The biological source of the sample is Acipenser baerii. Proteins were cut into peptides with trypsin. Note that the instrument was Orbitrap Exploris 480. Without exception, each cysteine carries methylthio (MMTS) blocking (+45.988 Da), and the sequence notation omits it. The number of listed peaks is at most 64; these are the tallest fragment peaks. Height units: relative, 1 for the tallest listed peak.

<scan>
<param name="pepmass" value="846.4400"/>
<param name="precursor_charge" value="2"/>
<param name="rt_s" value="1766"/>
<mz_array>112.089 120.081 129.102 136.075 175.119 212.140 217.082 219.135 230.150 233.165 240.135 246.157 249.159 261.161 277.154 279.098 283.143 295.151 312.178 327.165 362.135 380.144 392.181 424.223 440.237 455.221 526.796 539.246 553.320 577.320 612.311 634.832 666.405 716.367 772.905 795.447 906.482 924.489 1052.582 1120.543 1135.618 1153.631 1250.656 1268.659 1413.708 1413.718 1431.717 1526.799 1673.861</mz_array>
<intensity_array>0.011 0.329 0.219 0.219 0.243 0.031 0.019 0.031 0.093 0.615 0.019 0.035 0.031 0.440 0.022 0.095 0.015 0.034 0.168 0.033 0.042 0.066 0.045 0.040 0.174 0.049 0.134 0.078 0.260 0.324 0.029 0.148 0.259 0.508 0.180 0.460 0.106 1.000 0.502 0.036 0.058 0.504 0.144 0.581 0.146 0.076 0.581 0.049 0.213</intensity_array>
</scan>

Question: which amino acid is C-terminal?
Arginine, symbol R.

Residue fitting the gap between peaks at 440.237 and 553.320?
The gap amounts to 113.083; the matching residue is leucine or isoleucine (L/I) at residue mass 113.084.

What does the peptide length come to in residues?
Length: 13 residues.

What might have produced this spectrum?
- FLYDTKEEILQHR | 99%

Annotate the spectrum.
120.081,imm F
136.075,imm Y
175.119,y1
212.140,int. TK-18
217.082,int. DT
230.150,int. TK
233.165,a2
249.159,int. LY-28
261.161,b2
277.154,int. LY
279.098,int. YD
295.151,y2-17
312.178,y2
362.135,int. YDT-18
380.144,int. YDT
392.181,int. LYD
424.223,b3
440.237,y3
526.796,y8^2+
539.246,b4
553.320,y4
577.320,y9^2+
634.832,y10^2+
666.405,y5
716.367,y11^2+
772.905,y12^2+
795.447,y6
906.482,y7-18
924.489,y7
1052.582,y8
1135.618,y9-18
1153.631,y9
1250.656,y10-18
1268.659,y10
1413.708,y11-18
1431.717,y11
1526.799,y12-18

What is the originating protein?
Beta-Ala-His dipeptidase (EOD39_5333, A0A444UEL7, Acipenser ruthenus), residues 298 to 310 (other genes whose proteins hold it: 1).